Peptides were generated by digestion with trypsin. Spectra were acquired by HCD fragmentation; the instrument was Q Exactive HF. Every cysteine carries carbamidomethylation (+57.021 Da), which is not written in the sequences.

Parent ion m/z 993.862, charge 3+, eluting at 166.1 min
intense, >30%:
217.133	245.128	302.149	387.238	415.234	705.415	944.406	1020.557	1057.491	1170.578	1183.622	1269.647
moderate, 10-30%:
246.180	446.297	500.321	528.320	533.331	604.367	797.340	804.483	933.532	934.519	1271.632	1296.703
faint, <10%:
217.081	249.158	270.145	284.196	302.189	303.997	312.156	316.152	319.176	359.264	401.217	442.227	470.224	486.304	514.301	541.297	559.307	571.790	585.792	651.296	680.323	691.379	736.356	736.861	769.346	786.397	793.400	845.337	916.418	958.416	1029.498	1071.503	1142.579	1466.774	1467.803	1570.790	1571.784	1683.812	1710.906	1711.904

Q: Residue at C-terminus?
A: Lysine (K)

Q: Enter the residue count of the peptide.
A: Peptide length = 27 residues.

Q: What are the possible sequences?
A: VSSEQEHFLIVPFGLLYSEVTASSLVK, 99%

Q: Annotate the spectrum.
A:
PFG internal: 302.15
b11: 1269.65
b10: 1170.58
y11: 1183.62
b9: 1057.49
b8: 944.41
y10: 1020.56
PFGL internal: 415.23
PF-CO internal: 217.13
y7: 705.42
PF internal: 245.13
y8: 804.48
y5: 533.33
b7: 797.34
y4: 446.30
y6: 604.37
y2: 246.18
y12: 1296.70
y9: 933.53
PFGLL internal: 528.32
y3: 359.26
a10: 1142.58
a8: 916.42
VPFG internal: 401.22
a7: 769.35
a9: 1029.50
GLL internal: 284.20
b14: 1570.79
PFGLLY internal: 691.38
b10 2+: 585.79
SE internal: 217.08
SEV internal: 316.15

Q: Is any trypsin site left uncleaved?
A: None present.

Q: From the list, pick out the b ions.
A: b7, b8, b9, b10, b11 and b14.

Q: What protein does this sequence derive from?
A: Class II aldolase/adducin N-terminal domain-containing protein (ADD1, A0ABI7ZVS1), residues 173 to 199.